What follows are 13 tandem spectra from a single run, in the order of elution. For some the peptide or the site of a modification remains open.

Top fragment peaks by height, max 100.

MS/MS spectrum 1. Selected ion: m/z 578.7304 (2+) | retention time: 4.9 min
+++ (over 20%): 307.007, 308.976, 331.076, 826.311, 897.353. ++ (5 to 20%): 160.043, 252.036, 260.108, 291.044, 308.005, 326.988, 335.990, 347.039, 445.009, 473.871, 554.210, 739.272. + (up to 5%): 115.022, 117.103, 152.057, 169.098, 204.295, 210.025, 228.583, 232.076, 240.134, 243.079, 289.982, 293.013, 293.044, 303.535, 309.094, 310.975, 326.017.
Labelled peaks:
* 232.08 = internal-C[+57.0215]A
* 260.11 = b2
* 554.21 = y4
* 739.27 = y6
* 826.31 = y7
* 897.35 = y8
Proposed sequence: VC[+57.0215]ASGQC[+57.0215]C[+57.0215]SK 90%

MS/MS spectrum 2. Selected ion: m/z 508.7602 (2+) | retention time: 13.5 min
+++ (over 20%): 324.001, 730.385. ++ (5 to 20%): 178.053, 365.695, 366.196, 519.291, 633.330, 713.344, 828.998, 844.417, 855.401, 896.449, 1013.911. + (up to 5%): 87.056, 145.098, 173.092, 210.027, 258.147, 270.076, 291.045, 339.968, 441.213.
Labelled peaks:
* 87.06 = immonium N
* 145.10 = a2
* 173.09 = b2
* 258.15 = internal-GSL
* 365.70 = y7++
* 519.29 = y5
* 633.33 = y6
* 730.39 = y7
* 844.42 = y8
Proposed sequence: TANPNSGSLR 90%

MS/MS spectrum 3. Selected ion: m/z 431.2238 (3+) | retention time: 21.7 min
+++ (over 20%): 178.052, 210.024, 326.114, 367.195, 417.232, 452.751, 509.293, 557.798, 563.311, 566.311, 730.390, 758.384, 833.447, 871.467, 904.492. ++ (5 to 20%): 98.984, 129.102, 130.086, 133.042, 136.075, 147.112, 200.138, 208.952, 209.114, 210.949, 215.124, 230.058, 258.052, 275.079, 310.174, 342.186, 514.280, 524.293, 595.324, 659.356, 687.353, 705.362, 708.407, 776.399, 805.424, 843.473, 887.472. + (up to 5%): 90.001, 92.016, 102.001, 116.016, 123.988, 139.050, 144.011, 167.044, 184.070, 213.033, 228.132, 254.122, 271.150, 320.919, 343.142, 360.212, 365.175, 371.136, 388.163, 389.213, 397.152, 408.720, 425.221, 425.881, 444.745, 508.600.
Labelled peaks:
* 129.10 = y1-H2O
* 130.09 = y1-NH3
* 133.04 = a1
* 136.08 = immonium Y
* 147.11 = y1
* 200.14 = internal-NL-CO
* 228.13 = internal-NL
* 258.05 = b2-NH3
* 271.15 = internal-NR
* 275.08 = b2
* 310.17 = y2
* 342.19 = internal-ANR
* 360.21 = y6++
* 365.18 = b6++
* 367.20 = y3
* 371.14 = b3-NH3
* 388.16 = b3
* 408.72 = y7-NH3++
* 417.23 = y7++
* 425.22 = precursor-H2O+++
* 452.75 = y8++
* 509.29 = y9++
* 557.80 = y10-NH3++
* 563.31 = y5
* 566.31 = y10++
* 887.47 = y8-NH3
* 904.49 = y8
Proposed sequence: C[+57.0215]NLANRPVGYK 99%

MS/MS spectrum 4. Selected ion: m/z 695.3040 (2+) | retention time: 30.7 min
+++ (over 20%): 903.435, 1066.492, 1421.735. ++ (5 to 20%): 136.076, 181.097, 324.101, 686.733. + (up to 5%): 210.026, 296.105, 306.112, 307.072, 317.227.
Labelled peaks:
* 136.08 = immonium Y
* 296.11 = a2
* 324.10 = b2
* 903.44 = y8
* 1066.49 = y9
Proposed sequence: YC[+57.0215]YPNSLDETK 60%

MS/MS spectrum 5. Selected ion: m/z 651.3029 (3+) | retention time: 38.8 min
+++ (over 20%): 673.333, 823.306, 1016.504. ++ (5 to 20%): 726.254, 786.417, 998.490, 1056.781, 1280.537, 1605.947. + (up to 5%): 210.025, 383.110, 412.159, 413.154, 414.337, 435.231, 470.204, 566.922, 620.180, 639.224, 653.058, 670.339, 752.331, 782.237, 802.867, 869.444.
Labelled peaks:
* 412.16 = y7++
* 435.23 = b8-H2O++
* 620.18 = internal-PSC[+57.0215]C[+57.0215]D
* 639.22 = y5
* 673.33 = b6
* 726.25 = y6
* 786.42 = b7
* 823.31 = y7
* 998.49 = b9-H2O
* 1016.50 = b9
Proposed sequence: KC[+57.0215]VDGIITEIPSC[+57.0215]C[+57.0215]DGK 90%

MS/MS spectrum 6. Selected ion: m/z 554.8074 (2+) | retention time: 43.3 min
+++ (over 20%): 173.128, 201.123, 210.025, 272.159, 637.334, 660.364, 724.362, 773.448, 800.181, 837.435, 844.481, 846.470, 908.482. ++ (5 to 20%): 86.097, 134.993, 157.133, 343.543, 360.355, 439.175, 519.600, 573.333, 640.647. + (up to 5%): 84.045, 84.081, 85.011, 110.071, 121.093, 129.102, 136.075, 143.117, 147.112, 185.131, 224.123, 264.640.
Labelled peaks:
* 84.08 = immonium K-NH3
* 86.10 = immonium L/I
* 129.10 = y1-H2O
* 147.11 = y1
* 173.13 = a2
* 201.12 = b2
* 272.16 = b3
* 573.33 = y5-CH4SO
* 637.33 = y5
* 660.36 = y6-CH4SO
* 724.36 = y6
* 773.45 = y7-CH4SO
* 908.48 = y8
Proposed sequence: SLAISPM[+15.9949]VFK 98%

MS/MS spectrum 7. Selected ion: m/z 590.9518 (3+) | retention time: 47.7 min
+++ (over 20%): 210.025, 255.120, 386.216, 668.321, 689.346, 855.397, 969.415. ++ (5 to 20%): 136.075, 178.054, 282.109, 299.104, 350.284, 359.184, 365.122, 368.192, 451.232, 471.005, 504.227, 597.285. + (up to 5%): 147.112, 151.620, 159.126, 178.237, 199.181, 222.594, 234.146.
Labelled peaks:
* 136.08 = immonium Y
* 147.11 = y1
* 199.18 = a2
* 234.15 = y2
* 597.29 = y5
* 668.32 = y6
* 689.35 = b6
* 969.42 = y9
Proposed sequence: ILDPSYLDGEADTFSK 90%

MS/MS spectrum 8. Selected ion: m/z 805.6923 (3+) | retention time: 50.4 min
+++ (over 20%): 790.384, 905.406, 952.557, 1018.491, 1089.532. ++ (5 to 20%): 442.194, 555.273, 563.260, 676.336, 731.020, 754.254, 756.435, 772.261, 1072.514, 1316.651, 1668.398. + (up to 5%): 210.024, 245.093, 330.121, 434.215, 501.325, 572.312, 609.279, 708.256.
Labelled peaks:
* 434.22 = y3
* 555.27 = internal-PTENL
* 563.26 = y4
* 676.34 = y5
* 708.26 = b6-CH4SO
* 754.25 = b6-H2O
* 772.26 = b6
* 790.38 = y6
* 905.41 = y7
* 1018.49 = y8
* 1072.51 = y9-NH3
* 1089.53 = y9
* 1316.65 = y11
Proposed sequence: TEM[+15.9949]C[+57.0215]SFPTENLAIDNIEMQR 90%

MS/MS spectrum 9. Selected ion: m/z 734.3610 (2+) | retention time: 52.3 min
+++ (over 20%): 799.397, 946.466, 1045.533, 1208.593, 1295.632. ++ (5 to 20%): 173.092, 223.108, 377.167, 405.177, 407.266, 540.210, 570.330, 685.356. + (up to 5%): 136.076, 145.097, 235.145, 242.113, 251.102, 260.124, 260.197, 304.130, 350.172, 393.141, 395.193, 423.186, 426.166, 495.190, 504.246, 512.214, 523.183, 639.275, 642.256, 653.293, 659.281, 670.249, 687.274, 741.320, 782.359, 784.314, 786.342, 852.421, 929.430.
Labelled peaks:
* 136.08 = immonium Y
* 145.10 = a2
* 173.09 = b2
* 223.11 = internal-SY-CO
* 242.11 = b3-H2O
* 251.10 = internal-SY
* 260.12 = b3
* 260.20 = y2
* 350.17 = internal-SYV
* 393.14 = internal-NDY
* 395.19 = a4
* 405.18 = b4-H2O
* 407.27 = y3
* 423.19 = b4
* 426.17 = internal-DYF
* 504.25 = b5-H2O
* 540.21 = internal-FNDY
* 570.33 = y4
* 685.36 = y5
* 799.40 = y6
* 929.43 = y7-NH3
* 946.47 = y7
* 1045.53 = y8
* 1208.59 = y9
* 1295.63 = y10
Proposed sequence: TASYVFNDYFIK 99%

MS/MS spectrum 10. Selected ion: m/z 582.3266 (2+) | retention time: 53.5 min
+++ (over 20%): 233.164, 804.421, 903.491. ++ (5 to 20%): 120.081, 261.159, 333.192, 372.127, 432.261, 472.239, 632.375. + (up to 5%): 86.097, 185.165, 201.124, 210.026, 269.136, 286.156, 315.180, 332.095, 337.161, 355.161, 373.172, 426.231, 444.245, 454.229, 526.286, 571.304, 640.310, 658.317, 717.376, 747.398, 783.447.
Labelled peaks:
* 86.10 = immonium L/I
* 120.08 = immonium F
* 201.12 = internal-SL
* 233.16 = a2
* 261.16 = b2
* 286.16 = internal-VW
* 315.18 = y2-H2O
* 333.19 = y2
* 373.17 = internal-GDSL
* 432.26 = y3
* 632.38 = y5
* 747.40 = y6
* 804.42 = y7
* 903.49 = y8
Proposed sequence: FLVGDSLVWK 99%

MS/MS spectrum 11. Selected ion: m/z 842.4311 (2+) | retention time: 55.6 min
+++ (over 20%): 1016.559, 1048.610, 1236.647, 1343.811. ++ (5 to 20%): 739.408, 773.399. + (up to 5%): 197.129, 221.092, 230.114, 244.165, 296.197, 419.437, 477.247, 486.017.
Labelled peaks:
* 221.09 = b2
* 244.17 = y2
* 773.40 = internal-PTIQWF
* 1016.56 = y8
* 1236.65 = y10
Proposed sequence: YGVQGYPTIQWFPK 90%

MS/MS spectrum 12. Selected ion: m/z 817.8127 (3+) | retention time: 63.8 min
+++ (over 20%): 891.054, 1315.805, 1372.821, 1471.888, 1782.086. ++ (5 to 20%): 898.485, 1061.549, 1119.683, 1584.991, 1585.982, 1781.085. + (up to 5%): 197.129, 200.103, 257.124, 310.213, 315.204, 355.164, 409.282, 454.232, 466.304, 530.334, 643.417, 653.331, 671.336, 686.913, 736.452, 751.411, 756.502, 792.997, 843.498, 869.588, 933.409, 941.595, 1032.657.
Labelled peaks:
* 197.13 = internal-VP
* 200.10 = b2
* 257.12 = b3
* 310.21 = internal-PVL
* 315.20 = y3
* 409.28 = internal-VPVL
* 466.30 = internal-PVLVG
* 530.33 = y5
* 643.42 = y6
* 653.33 = b7-H2O
* 671.34 = b7
* 686.91 = y13++
* 736.45 = y14++
* 756.50 = y7
* 793.00 = y15++
* 869.59 = y8
* 891.05 = y17++
* 1032.66 = y9
* 1119.68 = y10
* 1315.81 = y12
* 1372.82 = y13
* 1471.89 = y14
* 1584.99 = y15
* 1585.98 = y15 isotope
* 1781.09 = y17
* 1782.09 = y17 isotope
Proposed sequence: AQGVDTVPVLVGPVSYLLLSKPAK 99%

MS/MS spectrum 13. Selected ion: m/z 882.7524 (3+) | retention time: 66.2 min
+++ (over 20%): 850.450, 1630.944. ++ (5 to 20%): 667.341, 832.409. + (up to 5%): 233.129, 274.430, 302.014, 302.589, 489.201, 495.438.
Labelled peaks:
* 489.20 = internal-PFED
* 667.34 = b7
* 850.45 = y7
Proposed sequence: ANDPGLVYDTPFEDYVPYLC[+57.0215]GLK 60%

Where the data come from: Protein cleavage by trypsin. Acquisition was done on Q Exactive.